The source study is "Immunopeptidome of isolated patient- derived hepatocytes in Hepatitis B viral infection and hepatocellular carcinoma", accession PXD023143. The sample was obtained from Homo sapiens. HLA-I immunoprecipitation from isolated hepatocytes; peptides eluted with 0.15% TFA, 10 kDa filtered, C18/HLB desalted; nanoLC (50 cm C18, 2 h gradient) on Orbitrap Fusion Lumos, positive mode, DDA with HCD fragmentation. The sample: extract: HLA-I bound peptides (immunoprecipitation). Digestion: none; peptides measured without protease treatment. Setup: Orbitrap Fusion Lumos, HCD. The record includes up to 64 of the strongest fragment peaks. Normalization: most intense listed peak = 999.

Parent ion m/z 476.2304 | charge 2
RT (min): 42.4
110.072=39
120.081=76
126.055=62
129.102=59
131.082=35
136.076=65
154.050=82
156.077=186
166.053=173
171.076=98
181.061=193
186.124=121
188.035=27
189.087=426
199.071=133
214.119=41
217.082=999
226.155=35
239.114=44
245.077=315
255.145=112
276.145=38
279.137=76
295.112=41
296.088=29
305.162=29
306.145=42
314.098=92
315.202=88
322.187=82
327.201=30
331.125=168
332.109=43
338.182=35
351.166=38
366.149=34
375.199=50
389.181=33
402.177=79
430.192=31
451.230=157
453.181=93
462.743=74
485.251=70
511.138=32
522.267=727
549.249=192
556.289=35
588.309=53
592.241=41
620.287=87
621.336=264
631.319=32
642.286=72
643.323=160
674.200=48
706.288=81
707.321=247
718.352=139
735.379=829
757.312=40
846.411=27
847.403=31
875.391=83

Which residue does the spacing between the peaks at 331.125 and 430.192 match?
The separation is 99.067, consistent with valine (V) at residue mass 99.068.

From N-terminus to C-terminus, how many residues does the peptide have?
A total of 8 residues.

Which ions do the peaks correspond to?
322.19 = y2 +RF, 451.23 = y3 +E, 522.27 = y4 +A, 621.34 = y5 +V, 735.38 = y6 +N, 217.08 = b2 +SE, 331.13 = b3 +N, 430.19 = b4 +V, 305.16 = y2-NH3, 718.35 = y6-NH3, 846.41 = y7-H2O, 199.07 = b2-H2O, 314.10 = b3-NH3, 189.09 = a2, 186.12 = int NV-CO, 214.12 = int NV, 120.08 = F immonium

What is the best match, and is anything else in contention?
  SENVAERF | very strong
Likely also present: DESAFM(ox)VH, charge 2, m/z 476.20; its peaks: 156.08 = y1, 245.08 = b2, 255.15 = y2, 332.11 = b3, 549.25 = y4, 620.29 = y5, 707.32 = y6